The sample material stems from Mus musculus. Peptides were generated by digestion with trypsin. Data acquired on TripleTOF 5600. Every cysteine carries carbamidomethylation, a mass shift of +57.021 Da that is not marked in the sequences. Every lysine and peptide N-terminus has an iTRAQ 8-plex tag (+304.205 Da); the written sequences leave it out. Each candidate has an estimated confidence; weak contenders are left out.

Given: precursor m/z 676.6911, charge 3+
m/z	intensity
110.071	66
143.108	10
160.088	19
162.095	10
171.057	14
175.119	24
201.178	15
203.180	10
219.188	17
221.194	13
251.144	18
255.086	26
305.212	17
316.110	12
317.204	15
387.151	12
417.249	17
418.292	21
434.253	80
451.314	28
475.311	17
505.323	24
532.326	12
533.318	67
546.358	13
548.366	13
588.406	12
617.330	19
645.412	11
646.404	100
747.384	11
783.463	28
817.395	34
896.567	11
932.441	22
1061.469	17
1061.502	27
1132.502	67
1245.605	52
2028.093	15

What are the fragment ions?
y1 +R 175.119, y3 +LE 417.249, y5 +AE 617.330, y7 +AE 817.395, y8 +D 932.441, y9 +E 1061.469, y10 +A 1132.502, y11 +L 1245.605, b1 +E 434.253, b2 +V 533.318, b3 +I 646.404, b4 +H 783.463, b5 +L 896.567, a2 505.323, internal AED 316.110, internal AEDA 387.151, Imm-H 110.071, whole tag 305.212

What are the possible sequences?
1) EVIHLAEDAEAELER (confident, 99%)

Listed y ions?
y1, y3, y5, y7, y8, y9, y10 and y11.

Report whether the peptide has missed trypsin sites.
None present.